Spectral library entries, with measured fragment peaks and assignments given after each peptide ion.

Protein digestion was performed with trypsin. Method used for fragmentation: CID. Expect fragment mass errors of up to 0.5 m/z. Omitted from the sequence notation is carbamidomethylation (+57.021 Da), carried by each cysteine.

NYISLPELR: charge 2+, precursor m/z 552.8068
BEGIN PEAKS
- Mz = 714.50 | i = 1.00 | label = y(6)
- Mz = 827.57 | i = 0.68 | label = y(7)
- Mz = 391.32 | i = 0.44 | label = b(3)
- Mz = 726.14 | i = 0.29
- Mz = 250.20 | i = 0.19 | label = a(2)
- Mz = 627.48 | i = 0.16 | label = y(5)
- Mz = 278.21 | i = 0.16 | label = b(2)
- Mz = 713.64 | i = 0.13
- Mz = 288.27 | i = 0.13 | label = y(2)
- Mz = 652.69 | i = 0.13
- Mz = 573.37 | i = 0.12 | label = b(5)-H2O
- Mz = 474.41 | i = 0.11
- Mz = 574.45 | i = 0.10
- Mz = 687.78 | i = 0.08
- Mz = 476.08 | i = 0.07
- Mz = 460.28 | i = 0.07 | label = b(4)-H2O
- Mz = 653.54 | i = 0.07
- Mz = 947.46 | i = 0.07
- Mz = 715.50 | i = 0.06 | label = y(6) iso1
- Mz = 848.42 | i = 0.06
- Mz = 828.52 | i = 0.05 | label = y(7) iso1
- Mz = 727.10 | i = 0.05
- Mz = 461.29 | i = 0.05
- Mz = 591.30 | i = 0.05 | label = b(5)
- Mz = 688.62 | i = 0.04
- Mz = 478.31 | i = 0.04 | label = b(4)
- Mz = 664.04 | i = 0.04
- Mz = 459.38 | i = 0.04
- Mz = 392.25 | i = 0.04 | label = b(3) iso1
- Mz = 689.56 | i = 0.04
- Mz = 373.30 | i = 0.03 | label = b(3)-H2O
- Mz = 847.37 | i = 0.03
- Mz = 390.66 | i = 0.03
- Mz = 572.65 | i = 0.03
- Mz = 609.98 | i = 0.03
- Mz = 233.12 | i = 0.03
- Mz = 473.49 | i = 0.03
- Mz = 647.57 | i = 0.03
- Mz = 849.39 | i = 0.03
- Mz = 415.26 | i = 0.03
- Mz = 654.51 | i = 0.03
- Mz = 624.63 | i = 0.03
- Mz = 946.46 | i = 0.03
- Mz = 665.05 | i = 0.03
- Mz = 735.58 | i = 0.03
- Mz = 608.90 | i = 0.03
- Mz = 602.67 | i = 0.03
- Mz = 650.44 | i = 0.03
- Mz = 458.14 | i = 0.03
- Mz = 568.24 | i = 0.03
- Mz = 374.25 | i = 0.03
- Mz = 470.39 | i = 0.03
- Mz = 681.80 | i = 0.03
- Mz = 423.24 | i = 0.03
- Mz = 948.56 | i = 0.02
- Mz = 304.32 | i = 0.02
- Mz = 706.57 | i = 0.02
- Mz = 405.38 | i = 0.02
- Mz = 597.71 | i = 0.02
- Mz = 648.61 | i = 0.02
- Mz = 696.48 | i = 0.02 | label = y(6)-H2O
- Mz = 720.50 | i = 0.02
- Mz = 413.40 | i = 0.02
- Mz = 844.17 | i = 0.02
END PEAKS
Certainty: very strong

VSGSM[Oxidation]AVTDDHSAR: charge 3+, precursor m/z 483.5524
BEGIN PEAKS
- Mz = 631.94 | i = 1.00 | label = y(12)^2
- Mz = 675.47 | i = 0.74 | label = y(13)^2
- Mz = 571.30 | i = 0.13
- Mz = 680.48 | i = 0.12
- Mz = 666.46 | i = 0.11 | label = y(13)-H2O^2
- Mz = 401.38 | i = 0.09 | label = y(7)^2
- Mz = 700.33 | i = 0.09 | label = y(6)
- Mz = 559.87 | i = 0.09 | label = y(10)^2
- Mz = 632.79 | i = 0.08
- Mz = 622.93 | i = 0.08
- Mz = 603.39 | i = 0.08 | label = y(11)^2
- Mz = 599.93 | i = 0.08
- Mz = 676.26 | i = 0.06
- Mz = 801.33 | i = 0.06 | label = y(7)
- Mz = 288.22 | i = 0.05
- Mz = 572.26 | i = 0.05
- Mz = 486.41 | i = 0.05 | label = y(9)^2
- Mz = 643.43 | i = 0.05
- Mz = 293.29 | i = 0.05 | label = y(5)^2
- Mz = 396.55 | i = 0.04
- Mz = 402.50 | i = 0.04
- Mz = 395.18 | i = 0.04
- Mz = 671.49 | i = 0.03
- Mz = 187.07 | i = 0.03 | label = b(2)
- Mz = 701.36 | i = 0.03 | label = y(6) iso1
- Mz = 266.14 | i = 0.03
- Mz = 514.24 | i = 0.03
- Mz = 678.28 | i = 0.02
- Mz = 648.40 | i = 0.02 | label = b(7)
- Mz = 333.29 | i = 0.02 | label = y(3)
- Mz = 267.24 | i = 0.02
- Mz = 159.10 | i = 0.02
- Mz = 550.26 | i = 0.02
- Mz = 681.44 | i = 0.02
- Mz = 802.35 | i = 0.02 | label = y(7) iso1
- Mz = 248.19 | i = 0.02
- Mz = 667.32 | i = 0.01
- Mz = 352.35 | i = 0.01
- Mz = 549.25 | i = 0.01
- Mz = 617.99 | i = 0.01
- Mz = 634.33 | i = 0.01
- Mz = 594.16 | i = 0.01
- Mz = 350.57 | i = 0.01
- Mz = 289.22 | i = 0.01
- Mz = 235.57 | i = 0.01
- Mz = 392.32 | i = 0.01
- Mz = 585.22 | i = 0.01
- Mz = 623.80 | i = 0.01
- Mz = 551.25 | i = 0.01
END PEAKS
Certainty: very strong

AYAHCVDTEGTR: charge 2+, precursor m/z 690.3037
BEGIN PEAKS
- Mz = 937.49 | i = 1.00 | label = y(8)
- Mz = 537.90 | i = 0.98 | label = y(9)^2
- Mz = 563.32 | i = 0.51 | label = y(5)
- Mz = 777.44 | i = 0.44 | label = y(7)
- Mz = 938.48 | i = 0.39 | label = y(8) iso1
- Mz = 817.38 | i = 0.20 | label = b(7)
- Mz = 555.94 | i = 0.18
- Mz = 564.36 | i = 0.14 | label = y(5) iso1
- Mz = 1074.53 | i = 0.14 | label = y(9)
- Mz = 603.31 | i = 0.14 | label = b(5)
- Mz = 778.46 | i = 0.14 | label = y(7) iso1
- Mz = 443.24 | i = 0.12 | label = b(4)
- Mz = 333.29 | i = 0.11 | label = y(3)
- Mz = 1145.58 | i = 0.08 | label = y(10)
- Mz = 1075.47 | i = 0.07 | label = y(9) iso1
- Mz = 818.37 | i = 0.07 | label = b(7) iso1
- Mz = 415.31 | i = 0.07 | label = a(4)
- Mz = 528.90 | i = 0.07
- Mz = 512.18 | i = 0.06
- Mz = 920.46 | i = 0.05 | label = y(8)-NH3
- Mz = 1047.49 | i = 0.05 | label = b(9)
- Mz = 209.13 | i = 0.04
- Mz = 369.25 | i = 0.04
- Mz = 538.97 | i = 0.04
- Mz = 1146.58 | i = 0.04 | label = y(10) iso1
- Mz = 460.35 | i = 0.04
- Mz = 702.36 | i = 0.04 | label = b(6)
- Mz = 298.24 | i = 0.04
- Mz = 919.44 | i = 0.03 | label = y(8)-H2O
- Mz = 444.30 | i = 0.03
- Mz = 462.34 | i = 0.03 | label = y(4)
- Mz = 604.28 | i = 0.03 | label = b(5) iso1
- Mz = 611.40 | i = 0.03
- Mz = 598.44 | i = 0.03
- Mz = 542.61 | i = 0.03
- Mz = 1029.58 | i = 0.02 | label = b(9)-H2O
- Mz = 678.33 | i = 0.02 | label = y(6)
- Mz = 545.14 | i = 0.02
- Mz = 1048.42 | i = 0.02 | label = b(9) iso1
- Mz = 235.12 | i = 0.02 | label = b(2)
- Mz = 207.08 | i = 0.02 | label = a(2)
- Mz = 398.31 | i = 0.02
- Mz = 469.32 | i = 0.02
- Mz = 288.36 | i = 0.02
- Mz = 703.41 | i = 0.02 | label = b(6) iso1
- Mz = 519.30 | i = 0.02
- Mz = 372.36 | i = 0.02
- Mz = 515.48 | i = 0.02
- Mz = 416.28 | i = 0.02
- Mz = 921.59 | i = 0.02 | label = y(8)-NH3 iso1
- Mz = 468.10 | i = 0.02
- Mz = 759.45 | i = 0.02
- Mz = 558.41 | i = 0.02
- Mz = 543.40 | i = 0.01
- Mz = 540.27 | i = 0.01
- Mz = 327.33 | i = 0.01
- Mz = 400.26 | i = 0.01
- Mz = 1205.65 | i = 0.01
- Mz = 565.56 | i = 0.01
- Mz = 299.20 | i = 0.01
- Mz = 520.23 | i = 0.01
- Mz = 260.21 | i = 0.01
- Mz = 316.26 | i = 0.01
- Mz = 375.33 | i = 0.01
END PEAKS
Certainty: very strong

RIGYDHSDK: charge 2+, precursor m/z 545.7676
BEGIN PEAKS
- Mz = 605.33 | i = 1.00 | label = b(5)
- Mz = 463.93 | i = 0.81 | label = b(8)-H2O^2
- Mz = 606.35 | i = 0.27 | label = b(5) iso1
- Mz = 468.22 | i = 0.27
- Mz = 472.83 | i = 0.26 | label = b(8)^2
- Mz = 742.43 | i = 0.24 | label = b(6)
- Mz = 371.85 | i = 0.22 | label = b(6)^2
- Mz = 944.50 | i = 0.18 | label = b(8)
- Mz = 454.97 | i = 0.17
- Mz = 357.99 | i = 0.16
- Mz = 349.20 | i = 0.15 | label = y(3)
- Mz = 415.16 | i = 0.12
- Mz = 303.31 | i = 0.12 | label = b(5)^2
- Mz = 829.43 | i = 0.10 | label = b(7)
- Mz = 788.32 | i = 0.10
- Mz = 406.18 | i = 0.10
- Mz = 743.44 | i = 0.09 | label = b(6) iso1
- Mz = 588.33 | i = 0.09 | label = b(5)-NH3
- Mz = 362.85 | i = 0.08
- Mz = 340.27 | i = 0.08
- Mz = 945.45 | i = 0.07 | label = b(8) iso1
- Mz = 225.15 | i = 0.07
- Mz = 262.20 | i = 0.07 | label = y(2)
- Mz = 926.48 | i = 0.07 | label = b(8)-H2O
- Mz = 415.86 | i = 0.06
- Mz = 469.30 | i = 0.06
- Mz = 462.30 | i = 0.06 | label = a(4)
- Mz = 392.45 | i = 0.06
- Mz = 724.37 | i = 0.05 | label = b(6)-H2O
- Mz = 830.57 | i = 0.05 | label = b(7) iso1
- Mz = 752.89 | i = 0.05
- Mz = 811.49 | i = 0.04 | label = b(7)-H2O
- Mz = 696.43 | i = 0.04
- Mz = 789.37 | i = 0.04
- Mz = 401.44 | i = 0.04
- Mz = 322.06 | i = 0.04
- Mz = 753.55 | i = 0.04
- Mz = 927.46 | i = 0.04
- Mz = 770.41 | i = 0.04
- Mz = 455.86 | i = 0.04
- Mz = 962.51 | i = 0.04
- Mz = 406.84 | i = 0.04
- Mz = 725.40 | i = 0.04
- Mz = 380.59 | i = 0.03
- Mz = 383.35 | i = 0.03
- Mz = 642.36 | i = 0.03
- Mz = 226.18 | i = 0.03
- Mz = 397.41 | i = 0.03
- Mz = 720.89 | i = 0.03
- Mz = 934.45 | i = 0.03 | label = y(8)
- Mz = 963.51 | i = 0.02
- Mz = 638.84 | i = 0.02
- Mz = 331.25 | i = 0.02 | label = y(3)-H2O
- Mz = 304.30 | i = 0.02
- Mz = 458.91 | i = 0.02
- Mz = 916.34 | i = 0.02
- Mz = 589.33 | i = 0.02 | label = b(5)-NH3 iso1
- Mz = 675.33 | i = 0.02
- Mz = 451.27 | i = 0.02
- Mz = 812.42 | i = 0.02
- Mz = 741.81 | i = 0.02
- Mz = 313.29 | i = 0.02
- Mz = 760.52 | i = 0.02
- Mz = 350.35 | i = 0.02 | label = y(3) iso1
END PEAKS
Certainty: very strong

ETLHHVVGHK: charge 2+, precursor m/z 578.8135
BEGIN PEAKS
- Mz = 676.44 | i = 1.00 | label = y(6)
- Mz = 435.27 | i = 0.68
- Mz = 798.39 | i = 0.51 | label = b(7)-H2O
- Mz = 496.90 | i = 0.51
- Mz = 407.46 | i = 0.47 | label = y(7)^2
- Mz = 658.43 | i = 0.40
- Mz = 699.34 | i = 0.39 | label = b(6)-H2O
- Mz = 440.30 | i = 0.33 | label = y(4)
- Mz = 600.31 | i = 0.31 | label = b(5)-H2O
- Mz = 398.48 | i = 0.30
- Mz = 992.56 | i = 0.27 | label = b(9)-H2O
- Mz = 816.49 | i = 0.27 | label = b(7)
- Mz = 677.39 | i = 0.27 | label = y(6) iso1
- Mz = 813.45 | i = 0.26 | label = y(7)
- Mz = 1010.54 | i = 0.24 | label = b(9)
- Mz = 341.24 | i = 0.23 | label = y(3)
- Mz = 491.93 | i = 0.20
- Mz = 855.52 | i = 0.20 | label = b(8)-H2O
- Mz = 717.43 | i = 0.20 | label = b(6)
- Mz = 799.44 | i = 0.19 | label = b(7)-H2O iso1
- Mz = 422.31 | i = 0.17 | label = y(4)-H2O
- Mz = 306.25 | i = 0.16
- Mz = 393.31 | i = 0.15
- Mz = 323.30 | i = 0.14 | label = y(3)-H2O
- Mz = 993.48 | i = 0.13 | label = b(9)-H2O iso1
- Mz = 436.32 | i = 0.12
- Mz = 1011.54 | i = 0.12 | label = b(9) iso1
- Mz = 505.74 | i = 0.12
- Mz = 659.41 | i = 0.12
- Mz = 873.46 | i = 0.12 | label = b(8)
- Mz = 700.42 | i = 0.12 | label = b(6)-H2O iso1
- Mz = 618.29 | i = 0.11 | label = b(5)
- Mz = 446.42 | i = 0.11
- Mz = 288.25 | i = 0.10
- Mz = 817.49 | i = 0.10 | label = b(7) iso1
- Mz = 365.14 | i = 0.09
- Mz = 266.22 | i = 0.09 | label = y(2)-H2O
- Mz = 195.07 | i = 0.09
- Mz = 445.33 | i = 0.09
- Mz = 453.30 | i = 0.09 | label = a(4)
- Mz = 601.28 | i = 0.09 | label = b(5)-H2O iso1
- Mz = 500.89 | i = 0.08
- Mz = 454.67 | i = 0.08
- Mz = 213.16 | i = 0.08 | label = b(2)-H2O
- Mz = 780.43 | i = 0.08
- Mz = 856.51 | i = 0.07
- Mz = 814.50 | i = 0.07 | label = y(7) iso1
- Mz = 488.46 | i = 0.07
- Mz = 1028.53 | i = 0.07
- Mz = 974.49 | i = 0.07
- Mz = 417.21 | i = 0.07
- Mz = 502.09 | i = 0.07
- Mz = 640.39 | i = 0.06
- Mz = 795.51 | i = 0.06 | label = y(7)-H2O
- Mz = 411.27 | i = 0.06
- Mz = 803.51 | i = 0.06
- Mz = 671.41 | i = 0.06
- Mz = 437.46 | i = 0.06
- Mz = 487.61 | i = 0.06
- Mz = 572.36 | i = 0.06
- Mz = 441.30 | i = 0.05 | label = y(4) iso1
- Mz = 312.30 | i = 0.05
- Mz = 718.38 | i = 0.05 | label = b(6) iso1
- Mz = 590.35 | i = 0.05 | label = a(5)
END PEAKS
Certainty: very strong